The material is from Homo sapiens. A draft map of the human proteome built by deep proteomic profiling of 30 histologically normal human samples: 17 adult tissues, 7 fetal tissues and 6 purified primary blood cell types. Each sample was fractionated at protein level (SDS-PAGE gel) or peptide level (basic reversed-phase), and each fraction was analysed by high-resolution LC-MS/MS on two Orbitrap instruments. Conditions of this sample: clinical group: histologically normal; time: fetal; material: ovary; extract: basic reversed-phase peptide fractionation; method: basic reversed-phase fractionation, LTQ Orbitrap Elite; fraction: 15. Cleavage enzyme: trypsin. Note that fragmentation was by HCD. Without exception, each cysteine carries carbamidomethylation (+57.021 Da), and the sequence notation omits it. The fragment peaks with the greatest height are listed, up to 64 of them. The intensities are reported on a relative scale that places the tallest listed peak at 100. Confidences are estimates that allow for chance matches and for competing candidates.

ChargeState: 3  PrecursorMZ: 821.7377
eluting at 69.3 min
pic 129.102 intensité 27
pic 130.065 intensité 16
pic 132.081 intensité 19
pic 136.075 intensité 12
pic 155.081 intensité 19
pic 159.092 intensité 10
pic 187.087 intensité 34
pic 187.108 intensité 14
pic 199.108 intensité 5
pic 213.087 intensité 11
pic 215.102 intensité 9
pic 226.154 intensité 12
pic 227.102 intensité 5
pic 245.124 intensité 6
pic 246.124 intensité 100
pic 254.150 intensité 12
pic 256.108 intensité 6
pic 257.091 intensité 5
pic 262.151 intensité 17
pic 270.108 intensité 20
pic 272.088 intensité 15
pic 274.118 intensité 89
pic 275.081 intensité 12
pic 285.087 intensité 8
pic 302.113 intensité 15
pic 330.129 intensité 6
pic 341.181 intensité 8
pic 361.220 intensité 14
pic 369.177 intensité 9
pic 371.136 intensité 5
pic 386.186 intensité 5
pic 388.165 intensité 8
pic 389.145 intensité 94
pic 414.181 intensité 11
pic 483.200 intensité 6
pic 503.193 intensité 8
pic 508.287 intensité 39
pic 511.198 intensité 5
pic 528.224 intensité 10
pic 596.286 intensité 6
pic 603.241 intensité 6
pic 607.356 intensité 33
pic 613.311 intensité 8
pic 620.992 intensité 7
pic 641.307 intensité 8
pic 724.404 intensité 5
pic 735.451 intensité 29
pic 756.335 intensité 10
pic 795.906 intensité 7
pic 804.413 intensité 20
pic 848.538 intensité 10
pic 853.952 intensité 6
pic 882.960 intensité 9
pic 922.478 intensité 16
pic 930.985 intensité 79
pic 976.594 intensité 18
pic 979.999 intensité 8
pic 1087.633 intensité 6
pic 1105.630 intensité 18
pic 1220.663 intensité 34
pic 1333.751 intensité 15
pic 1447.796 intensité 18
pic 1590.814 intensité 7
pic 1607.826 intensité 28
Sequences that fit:
1) SWDVDPGVCNLDEQLKVFVSR: 99%
Mods: only the fixed ones; Calculated mass: 2462.1900 Da; Matched intensity: 79%; Bond coverage: 16 of 20; Protein match: Microtubule-associated protein 1S (MAP1S, Q66K74); Position in protein: 43-63; Species: Homo sapiens; Precursor neutral mass: 2462.191 Da; Order not fixed by the main ion series: S1-W2, V4-D5, P6-G7, S20-R21
Peak labels:
262.15	y2
361.22	y3
508.29	y4
607.36	y5
735.45	y6
848.54	y7
976.59	y8
1105.63	y9
1220.66	y10
1333.75	y11
1447.80	y12
724.40	y12(2+)
1607.83	y13
804.41	y13(2+)
853.95	y14(2+)
930.99	y16(2+)
274.12	b2
389.15	b3
603.24	b5
245.12	y2-NH3
1087.63	y9-H2O
795.91	y13-NH3(2+)
922.48	y16-NH3(2+)
256.11	b2-H2O
371.14	b3-H2O
246.12	a2
155.08	int(PG)
187.11	int(VS)
213.09	int(DP)
215.10	int(DV)
254.15	int(PGV)
270.11	int(DPG)
275.08	int(CN)
302.11	int(WD)
330.13	int(DVD)
369.18	int(VDPG)
388.17	int(CNL)
414.18	int(PGVC)
503.19	int(CNLD)
528.22	int(PGVCN)
641.31	int(PGVCNL)
159.09	Imm-W